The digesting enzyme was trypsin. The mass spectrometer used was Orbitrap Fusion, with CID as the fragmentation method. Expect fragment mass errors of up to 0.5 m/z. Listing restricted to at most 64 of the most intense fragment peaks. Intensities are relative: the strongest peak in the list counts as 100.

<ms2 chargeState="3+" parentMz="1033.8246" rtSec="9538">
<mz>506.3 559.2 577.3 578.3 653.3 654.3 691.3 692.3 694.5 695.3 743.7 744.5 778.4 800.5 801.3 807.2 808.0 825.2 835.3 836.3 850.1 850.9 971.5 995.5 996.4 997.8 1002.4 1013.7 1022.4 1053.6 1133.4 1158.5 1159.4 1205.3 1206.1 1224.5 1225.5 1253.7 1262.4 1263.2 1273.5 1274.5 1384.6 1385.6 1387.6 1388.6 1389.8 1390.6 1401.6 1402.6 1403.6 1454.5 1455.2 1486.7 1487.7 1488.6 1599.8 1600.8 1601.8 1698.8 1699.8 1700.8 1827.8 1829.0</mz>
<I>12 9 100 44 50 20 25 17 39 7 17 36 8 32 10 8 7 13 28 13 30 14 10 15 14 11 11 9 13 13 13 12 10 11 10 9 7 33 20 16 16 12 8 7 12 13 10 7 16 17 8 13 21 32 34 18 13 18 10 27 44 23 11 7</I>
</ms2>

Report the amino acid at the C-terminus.
It is arginine (R).

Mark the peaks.
- 577.3: y5+
- 691.3: y6+
- 778.4: y7+
- 835.3: y8+
- 995.5: y9+
- 1158.5: y10+
- 1273.5: y11+
- 1401.6: y12+
- 807.2: y14++
- 1002.4: y17++
- 506.3: b2+
- 653.3: b3+
- 1224.5: b8+
- 1387.6: b9+
- 694.5: b9++
- 1486.7: b10+
- 1599.8: b11+
- 800.5: b11++
- 1698.8: b12+
- 850.1: b12++
- 971.5: b14++
- 1133.4: b16++
- 1205.3: b18++
- 1262.4: b19++
- 1389.8: b22++
- 559.2: y5-H2O+
- 1384.6: y12-NH3+
- 578.3: y5+ M+1
- 654.3: b3+ M+1
- 836.3: y8+ M+1
- 1159.4: y10+ M+1
- 1225.5: b8+ M+1
- 1274.5: y11+ M+1
- 1385.6: y12-NH3+ M+1
- 1402.6: y12+ M+1
- 1487.7: b10+ M+1

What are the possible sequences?
* [+229.1629]-YLFPGEC[+57.0215]QYVLVQDYC[+57.0215]GSNPGTFR - confident, 99%

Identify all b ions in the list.
b2, b3, b8, b9, b10, b11, b12, b14, b16, b18, b19 and b22.

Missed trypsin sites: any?
No missed sites.

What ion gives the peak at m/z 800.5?
That's b11++ at m/z 800.5, in other words the first 11 residues (YLFPGECQYVL), charge 2+.